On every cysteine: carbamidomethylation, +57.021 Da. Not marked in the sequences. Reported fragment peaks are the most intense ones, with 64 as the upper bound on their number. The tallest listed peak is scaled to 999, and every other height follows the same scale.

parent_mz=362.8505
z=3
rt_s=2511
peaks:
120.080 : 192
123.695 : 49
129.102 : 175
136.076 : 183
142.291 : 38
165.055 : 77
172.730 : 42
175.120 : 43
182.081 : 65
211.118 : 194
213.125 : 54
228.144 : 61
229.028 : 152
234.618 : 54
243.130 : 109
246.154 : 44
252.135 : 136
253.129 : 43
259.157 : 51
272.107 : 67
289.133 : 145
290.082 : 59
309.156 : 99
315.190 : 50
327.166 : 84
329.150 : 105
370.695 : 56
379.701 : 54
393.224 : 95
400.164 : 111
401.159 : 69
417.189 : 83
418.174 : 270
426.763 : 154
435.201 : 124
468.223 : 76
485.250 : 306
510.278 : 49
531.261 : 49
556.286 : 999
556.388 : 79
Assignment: KCEIARFY
Estimated confidence: almost certain
Calculated monoisotopic mass: 1085.5328 Da; Backbone bonds with an ion: 6 of 7; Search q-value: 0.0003; Order not fixed by the main ion series: K1-C2
Annotated peaks: imm(F) at 120.080, imm(Y) at 136.076, y1 at 182.081, internal AR at 228.144, y3-NH3^2 at 234.618, y3^2 at 243.130, b2-NH3 at 272.107, b2 at 289.133, internal CE at 290.082, y2 at 329.150, b6-H2O^2 at 370.695, b6^2 at 379.701, b3-H2O at 400.164, b3 at 418.174, y3-NH3 at 468.223, y3 at 485.250, b4 at 531.261, y4 at 556.286

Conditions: The origin of the sample is Homo sapiens. The protease here was Lys-N. Instrument = Orbitrap Eclipse; fragmentation = HCD.